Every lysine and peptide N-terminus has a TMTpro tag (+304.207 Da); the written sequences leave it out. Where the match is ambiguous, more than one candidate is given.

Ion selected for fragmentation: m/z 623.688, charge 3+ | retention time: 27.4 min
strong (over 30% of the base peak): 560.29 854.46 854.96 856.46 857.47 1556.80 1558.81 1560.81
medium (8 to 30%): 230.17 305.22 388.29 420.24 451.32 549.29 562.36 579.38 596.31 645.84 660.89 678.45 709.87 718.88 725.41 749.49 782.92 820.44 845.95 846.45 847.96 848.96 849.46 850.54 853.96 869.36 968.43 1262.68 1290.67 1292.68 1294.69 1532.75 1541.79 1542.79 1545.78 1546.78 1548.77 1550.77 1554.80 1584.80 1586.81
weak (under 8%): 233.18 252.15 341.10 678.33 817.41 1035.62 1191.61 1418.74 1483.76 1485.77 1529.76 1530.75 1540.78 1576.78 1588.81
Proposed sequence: DEERGQTAVQK 0.99
Theoretical neutral mass: 1868.0249 Da
Explained intensity: 25%
Bonds covered: 9 of 10
Protein match: Carbonyl reductase [NADPH] 1 (Cbr1, P48758)
Neutral mass: 1868.042 Da
Order taken from the database: G5-Q6
Assigned peaks:
  451.32 y1+
  579.38 y2+
  725.41 y10++
  420.24 b1+
  549.29 b2+
  562.36 y2-NH3+
  678.45 y3+
  749.49 y4+
  1290.67 b9+
  305.22 tag ion
  709.87 b10++
  1262.68 a9+
  645.84 b9++
  660.89 y9++
  596.31 b8++
  850.54 y5+
  1035.62 y7+
  678.33 b3+
  1418.74 b10+
  817.41 b4-NH3+
  1191.61 b8+

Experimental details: Taxon: Mus musculus. Conditions of this sample: run type: fraction series; material: cerebellum; fraction: 42. Digest: trypsin. The instrument was Orbitrap Exploris 480, and the fragmentation method was HCD.